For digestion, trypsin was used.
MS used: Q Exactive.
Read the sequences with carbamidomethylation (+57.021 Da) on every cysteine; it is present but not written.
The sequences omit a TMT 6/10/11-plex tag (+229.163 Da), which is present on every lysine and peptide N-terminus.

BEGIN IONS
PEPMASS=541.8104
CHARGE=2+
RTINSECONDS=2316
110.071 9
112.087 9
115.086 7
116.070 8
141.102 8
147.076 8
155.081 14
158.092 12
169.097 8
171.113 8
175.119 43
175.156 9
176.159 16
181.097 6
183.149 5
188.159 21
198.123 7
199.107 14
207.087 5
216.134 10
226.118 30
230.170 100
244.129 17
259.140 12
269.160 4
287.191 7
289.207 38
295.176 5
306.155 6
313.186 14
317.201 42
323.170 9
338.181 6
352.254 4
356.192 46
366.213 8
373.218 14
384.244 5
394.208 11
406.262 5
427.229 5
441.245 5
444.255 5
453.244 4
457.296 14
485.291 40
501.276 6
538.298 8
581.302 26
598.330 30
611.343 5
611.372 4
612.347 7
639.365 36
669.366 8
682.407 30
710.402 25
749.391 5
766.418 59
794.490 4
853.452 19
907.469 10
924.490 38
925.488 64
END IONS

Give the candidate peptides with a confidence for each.
1. SPAPGAPTR [99%]

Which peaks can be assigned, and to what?
y1 175.119 | y3 373.218 | y4 444.255 | y5 501.276 | y6 598.330 | y7 669.366 | y8 766.418 | b1 317.201 | b3 485.291 | b5 639.365 | b6 710.402 | y1-NH3 158.092 | y2-NH3 259.140 | y3-NH3 356.192 | y4-NH3 427.229 | y6-NH3 581.302 | y8-NH3 749.391 | a1 289.207 | a3 457.296 | a5 611.372 | a6 682.407 | int. PA-CO 141.102 | int. PG 155.081 | int. PA 169.097 | int. PT-CO 171.113 | int. PT-H2O 181.097 | int. PT 199.107 | int. APG 226.118 | int. PAPG 323.170 | int. PAPGA 394.208 | immonium R-NH3 112.087 | intact tag 230.170

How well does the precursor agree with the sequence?
-1.9 ppm, based on a calculated m/z of 541.8114.

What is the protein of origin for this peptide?
Myb-binding protein 1A (MYBBP1A, Q9BQG0), residues 1232 to 1240.